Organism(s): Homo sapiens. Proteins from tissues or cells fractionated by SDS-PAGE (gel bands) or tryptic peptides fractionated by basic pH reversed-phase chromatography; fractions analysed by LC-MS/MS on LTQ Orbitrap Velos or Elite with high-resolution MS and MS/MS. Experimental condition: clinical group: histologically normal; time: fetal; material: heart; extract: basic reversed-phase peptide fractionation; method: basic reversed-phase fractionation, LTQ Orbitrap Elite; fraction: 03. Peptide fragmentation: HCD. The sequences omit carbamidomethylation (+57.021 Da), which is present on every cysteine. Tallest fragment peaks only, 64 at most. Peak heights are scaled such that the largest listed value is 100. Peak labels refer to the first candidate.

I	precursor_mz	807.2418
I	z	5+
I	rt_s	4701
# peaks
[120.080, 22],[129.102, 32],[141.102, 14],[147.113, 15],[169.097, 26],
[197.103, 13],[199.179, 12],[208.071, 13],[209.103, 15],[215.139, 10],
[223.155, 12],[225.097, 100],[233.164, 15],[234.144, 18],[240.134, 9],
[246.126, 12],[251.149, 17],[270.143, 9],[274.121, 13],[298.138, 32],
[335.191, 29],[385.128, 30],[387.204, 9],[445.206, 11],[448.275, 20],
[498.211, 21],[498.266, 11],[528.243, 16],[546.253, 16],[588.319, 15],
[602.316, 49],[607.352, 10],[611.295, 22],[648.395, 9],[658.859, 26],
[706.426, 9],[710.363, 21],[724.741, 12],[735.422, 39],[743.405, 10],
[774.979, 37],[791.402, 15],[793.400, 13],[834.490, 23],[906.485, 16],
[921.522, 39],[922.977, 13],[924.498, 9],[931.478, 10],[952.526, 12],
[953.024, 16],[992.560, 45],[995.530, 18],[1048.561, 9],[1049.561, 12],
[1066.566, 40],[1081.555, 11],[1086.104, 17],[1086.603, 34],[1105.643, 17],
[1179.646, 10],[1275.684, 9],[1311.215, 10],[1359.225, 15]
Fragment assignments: {"y1 +K": 147.113, "y2 +S": 234.144, "y3 +T": 335.191, "y4 +L": 448.275, "y6 +TV": 648.395, "y7 +S": 735.422, "y8 +V": 834.490, "y9 +S": 921.522, "y10 +A": 992.560, "y11 +L": 1105.643, "y18^2": 952.526, "y21^2 +PAV": 1086.104, "b2 +SH": 225.097, "b3 +C": 385.128, "b4 +L": 498.211, "b5 +L": 611.295, "b6 +V": 710.363, "b8 +TL": 924.498, "b9 +A": 995.530, "b9^2": 498.266, "b10 +A": 1066.566, "b11^2 +H": 602.316, "b12^2 +L": 658.859, "b17^2": 931.478, "y1-18": 129.102, "b7-18": 793.400, "b8-18": 906.485, "b10-18": 1048.561, "a2": 197.103, "int. PA-28": 141.102, "int. PA": 169.097, "int. AH": 209.103, "int. TL": 215.139, "int. HL-28": 223.155, "int. CL-28": 246.126, "int. HL": 251.149, "int. TPA": 270.143, "int. CL": 274.121, "int. PAE": 298.138, "int. CLL": 387.204, "int. PAEF": 445.206, "int. PAEFT": 546.253, "immonium F": 120.080, "y18^2+i": 953.024, "y21^2+i": 1086.603}
Proposed sequence: SHCLLVTLAAHLPAEFTPAVHASLDKFLASVSTVLTSK
Assignment confidence: almost certain
Elemental formula: C183H295N47O53S
Theoretical neutral mass: 4031.1554 Da
Precursor error: +4.3 ppm
Bond coverage: 22 of 37
Species: Homo sapiens
Order not fixed by the main ion series: S1-H2, T7-L8, P13-T17, P18-V20, H21-F27, T33-V34